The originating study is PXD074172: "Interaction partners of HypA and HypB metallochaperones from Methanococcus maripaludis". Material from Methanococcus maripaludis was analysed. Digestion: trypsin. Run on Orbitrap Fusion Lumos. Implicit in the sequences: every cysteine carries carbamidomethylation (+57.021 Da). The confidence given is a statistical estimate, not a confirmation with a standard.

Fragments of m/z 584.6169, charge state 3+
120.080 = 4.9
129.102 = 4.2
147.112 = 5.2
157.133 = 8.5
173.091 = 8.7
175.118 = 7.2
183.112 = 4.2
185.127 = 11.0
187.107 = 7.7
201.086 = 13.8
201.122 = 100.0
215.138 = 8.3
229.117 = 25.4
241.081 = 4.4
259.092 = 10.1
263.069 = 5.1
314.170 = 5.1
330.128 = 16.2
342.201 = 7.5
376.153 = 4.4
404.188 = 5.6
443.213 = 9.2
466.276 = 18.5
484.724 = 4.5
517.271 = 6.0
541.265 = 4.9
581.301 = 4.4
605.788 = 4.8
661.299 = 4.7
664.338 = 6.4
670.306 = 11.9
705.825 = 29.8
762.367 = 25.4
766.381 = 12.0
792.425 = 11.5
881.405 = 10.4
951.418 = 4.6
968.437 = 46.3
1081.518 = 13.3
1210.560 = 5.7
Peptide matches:
- DIIAEEISDNADYRK: secure, 99%
Chemical formula: C74H118N20O29 | Mass error: -4.8 ppm | Bond coverage: 11 of 14 | Observed mass: 1750.829 Da | Residues whose order the peaks leave open: D1-I2, N10-A11, Y13-R14
Peak labels: [(201.122, "a2"), (968.437, "y8"), (705.825, "y12++"), (229.117, "b2"), (762.367, "y13++"), (466.276, "y3"), (330.128, "internal-AEE"), (201.086, "internal-AE"), (1081.518, "y9"), (766.381, "y6"), (670.306, "y11++"), (185.127, "internal-IA"), (881.405, "y7"), (259.092, "internal-EE"), (443.213, "internal-IAEE"), (173.091, "internal-AE-CO"), (157.133, "internal-IA-CO"), (342.201, "b3"), (1210.560, "y10"), (147.112, "y1"), (314.170, "internal-IAE"), (541.265, "y9++"), (605.788, "y10++"), (661.299, "y11-H2O++"), (951.418, "y8-NH3"), (484.724, "y8++"), (581.301, "y4"), (241.081, "internal-EE-H2O"), (129.102, "y1-H2O")]